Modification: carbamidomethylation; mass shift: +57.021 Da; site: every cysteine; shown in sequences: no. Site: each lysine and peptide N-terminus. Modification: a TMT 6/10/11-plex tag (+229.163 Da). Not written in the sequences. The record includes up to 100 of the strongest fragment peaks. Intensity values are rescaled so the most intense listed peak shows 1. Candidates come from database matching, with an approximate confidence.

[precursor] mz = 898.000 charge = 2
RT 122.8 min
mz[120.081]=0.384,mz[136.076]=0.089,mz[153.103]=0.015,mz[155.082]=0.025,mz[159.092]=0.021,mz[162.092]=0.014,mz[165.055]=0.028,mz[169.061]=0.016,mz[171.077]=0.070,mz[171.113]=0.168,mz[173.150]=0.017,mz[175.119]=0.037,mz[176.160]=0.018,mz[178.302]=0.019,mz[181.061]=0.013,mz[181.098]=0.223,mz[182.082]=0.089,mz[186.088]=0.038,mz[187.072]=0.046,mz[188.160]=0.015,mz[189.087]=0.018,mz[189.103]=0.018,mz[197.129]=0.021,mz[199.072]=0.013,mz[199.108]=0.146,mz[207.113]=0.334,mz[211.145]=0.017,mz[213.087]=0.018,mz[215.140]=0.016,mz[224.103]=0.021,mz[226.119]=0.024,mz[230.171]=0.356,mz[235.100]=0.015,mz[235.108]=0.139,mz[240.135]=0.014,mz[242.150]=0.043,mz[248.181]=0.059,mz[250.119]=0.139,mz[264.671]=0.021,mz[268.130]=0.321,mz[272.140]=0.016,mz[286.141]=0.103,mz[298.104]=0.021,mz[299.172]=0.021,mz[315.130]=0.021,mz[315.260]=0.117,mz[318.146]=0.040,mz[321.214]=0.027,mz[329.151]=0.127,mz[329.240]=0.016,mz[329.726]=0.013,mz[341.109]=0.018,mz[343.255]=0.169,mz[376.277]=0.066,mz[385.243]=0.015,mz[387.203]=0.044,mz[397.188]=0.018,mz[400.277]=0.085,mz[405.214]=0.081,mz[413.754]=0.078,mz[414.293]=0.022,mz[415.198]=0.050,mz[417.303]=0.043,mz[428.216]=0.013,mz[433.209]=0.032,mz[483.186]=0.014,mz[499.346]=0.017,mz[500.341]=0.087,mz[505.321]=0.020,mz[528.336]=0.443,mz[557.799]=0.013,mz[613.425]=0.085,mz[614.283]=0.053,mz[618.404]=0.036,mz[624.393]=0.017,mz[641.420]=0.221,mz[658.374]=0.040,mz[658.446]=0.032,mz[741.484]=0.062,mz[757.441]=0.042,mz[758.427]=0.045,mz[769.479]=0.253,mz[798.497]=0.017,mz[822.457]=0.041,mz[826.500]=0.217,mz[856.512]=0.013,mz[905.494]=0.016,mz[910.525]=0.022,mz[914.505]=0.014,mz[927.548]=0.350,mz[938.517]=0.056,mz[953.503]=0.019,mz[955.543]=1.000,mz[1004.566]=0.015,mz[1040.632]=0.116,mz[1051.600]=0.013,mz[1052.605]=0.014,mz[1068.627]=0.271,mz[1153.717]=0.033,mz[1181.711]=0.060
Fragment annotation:
182.082: y1
329.151: y2
614.283: y5
343.255: b1
400.277: b2
528.336: b3
641.420: b4
769.479: b5
826.500: b6
955.543: b7
1068.627: b8
1181.711: b9
624.393: b4-NH3
938.517: b7-NH3
1051.600: b8-NH3
315.260: a1
500.341: a3
613.425: a4
741.484: a5
927.548: a7
1040.632: a8
1153.717: a9
169.061: GE-H2O internal
171.077: TS-H2O internal
171.113: PT-CO internal
181.098: PT-H2O internal
186.088: GQ internal
187.072: GE internal
189.087: TS internal
199.108: PT internal
207.113: SF-CO internal
211.145: IP internal
235.108: SF internal
242.150: QL internal
268.130: PTS-H2O internal
286.141: PTS internal
299.172: GQL internal
315.130: QGE internal
428.216: LQGE internal
433.209: PTSF internal
120.081: imm F
136.076: imm Y
230.171: tag ion
1052.605: b8-NH3 isotope
Hits:
* IGQLQGEIIPTSFY, firm, 99%
Modified residues: only the fixed ones
Calculated mass: 1793.9766 Da
Bond coverage: 11 of 13
Neutral mass: 1793.985 Da
Specificity: one end was not made by the enzyme
Order taken from the database: P10-S12

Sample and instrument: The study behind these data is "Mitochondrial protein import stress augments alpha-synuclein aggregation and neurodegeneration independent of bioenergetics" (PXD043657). This one is from Mus musculus. Sample conditions: material: spinal cord, Triton X-100 insoluble fraction; extract: 0.5% Triton X-100 insoluble fraction. Digested with trypsin. Mass spectrometer: Orbitrap Fusion Lumos.